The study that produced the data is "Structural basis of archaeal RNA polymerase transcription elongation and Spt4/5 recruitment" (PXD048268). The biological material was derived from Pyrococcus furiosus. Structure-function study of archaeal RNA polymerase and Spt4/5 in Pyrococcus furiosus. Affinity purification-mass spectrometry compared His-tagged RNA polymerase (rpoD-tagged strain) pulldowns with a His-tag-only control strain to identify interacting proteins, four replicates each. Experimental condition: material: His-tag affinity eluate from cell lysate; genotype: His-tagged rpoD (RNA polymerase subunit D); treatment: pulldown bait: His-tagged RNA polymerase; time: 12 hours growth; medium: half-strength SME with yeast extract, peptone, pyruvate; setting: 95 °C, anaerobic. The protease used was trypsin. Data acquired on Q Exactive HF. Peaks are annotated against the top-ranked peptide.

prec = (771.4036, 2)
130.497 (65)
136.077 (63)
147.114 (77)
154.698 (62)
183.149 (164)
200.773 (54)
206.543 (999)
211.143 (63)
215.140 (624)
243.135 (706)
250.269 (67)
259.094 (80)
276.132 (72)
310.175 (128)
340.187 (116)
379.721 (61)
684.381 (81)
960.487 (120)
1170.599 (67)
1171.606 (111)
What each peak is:
ion	m/z
y1	147.11
y2	310.18
y5	684.38
y7	960.49
y9	1170.60
b2	243.14
a2	215.14
internal PI-28	183.15
internal PI	211.14
internal EE	259.09
internal EPI	340.19
imm Y	136.08
Best candidate: IEEPIEFFQVYK
Certainty: 0.99
Molecular formula: C75H108N14O21
Theoretical neutral mass: 1540.7813 Da
Share of listed intensity explained: 61%
Bond coverage: 6 of 11
Precursor neutral mass: 1540.793 Da